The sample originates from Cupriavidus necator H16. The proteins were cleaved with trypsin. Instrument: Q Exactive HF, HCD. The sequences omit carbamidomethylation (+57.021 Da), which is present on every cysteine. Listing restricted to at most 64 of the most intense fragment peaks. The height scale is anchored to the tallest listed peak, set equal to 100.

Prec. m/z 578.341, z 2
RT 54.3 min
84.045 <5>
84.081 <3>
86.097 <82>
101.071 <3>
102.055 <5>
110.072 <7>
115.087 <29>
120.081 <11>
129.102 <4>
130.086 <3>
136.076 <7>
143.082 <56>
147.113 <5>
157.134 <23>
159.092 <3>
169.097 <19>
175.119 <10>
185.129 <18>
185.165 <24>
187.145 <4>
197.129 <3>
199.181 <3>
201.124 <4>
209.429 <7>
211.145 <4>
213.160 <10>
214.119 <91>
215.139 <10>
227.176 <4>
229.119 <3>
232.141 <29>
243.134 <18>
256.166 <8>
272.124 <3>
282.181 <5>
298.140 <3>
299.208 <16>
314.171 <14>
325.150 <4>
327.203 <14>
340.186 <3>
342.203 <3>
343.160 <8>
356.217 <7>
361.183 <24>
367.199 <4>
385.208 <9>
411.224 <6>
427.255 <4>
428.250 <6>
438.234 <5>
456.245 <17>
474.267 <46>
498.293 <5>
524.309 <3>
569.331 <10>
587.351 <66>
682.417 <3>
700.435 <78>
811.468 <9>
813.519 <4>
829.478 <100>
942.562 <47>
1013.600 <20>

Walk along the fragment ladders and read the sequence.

The precursor m/z of 578.341 at charge 2+ translates to a neutral mass of 1154.667 Da.

y ions, from the C-terminus, starting at water plus a proton (19.018):
y1 175.119: +156.101 = R
y2 232.141: +57.022 = G
y3 361.183: +129.042 = E
y4 474.267: +113.084 = L/I
y5 587.351: +113.084 = L/I
y6 700.435: +113.084 = L/I
y7 829.478: +129.043 = E
y8 942.562: +113.084 = L/I
y9 1013.600: +71.038 = A
From the last y ion up to MH+: 142.07 = perhaps A + A

In the b series, reading runs from the N-terminus and begins at a proton (1.007):
b2 143.082: +142.075 = perhaps A + A
b3 214.119: +71.037 = A
b4 327.203: +113.084 = L/I
b5 456.245: +129.042 = E
b6 569.331: +113.086 = L/I
b7 682.417: +113.086 = L/I

Partial sequence: {142.075}ALELLLEGR. Mass does not tell L from I, so L stands for either.

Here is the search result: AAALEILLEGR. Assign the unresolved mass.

142.075: AA, 142.074 by calculation
The peptide's calculated mass is 1154.666 Da.

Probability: 0.99
Annotation: {"E-H2O immonium": 84.045, "L/I immonium": 86.097, "E immonium": 102.055, "a2": 115.087, "b2": 143.082, "AL-CO internal": 157.134, "y1": 175.119, "AL internal": 185.129, "IL-CO internal": 199.181, "b3": 214.119, "LE-CO internal": 215.139, "IL internal": 227.176, "y2": 232.141, "LE internal": 243.134, "AAL internal": 256.166, "a4": 299.208, "ALE internal": 314.171, "b4": 327.203, "LEI internal": 356.217, "y3": 361.183, "AALE internal": 385.208, "ALEI internal": 427.255, "a5": 428.250, "b5-H2O": 438.234, "b5": 456.245, "y4": 474.267, "y9-H2O 2+": 498.293, "b6": 569.331, "y5": 587.351, "b7": 682.417, "y6": 700.435, "y7-H2O": 811.468, "y7": 829.478, "y8": 942.562, "y9": 1013.600}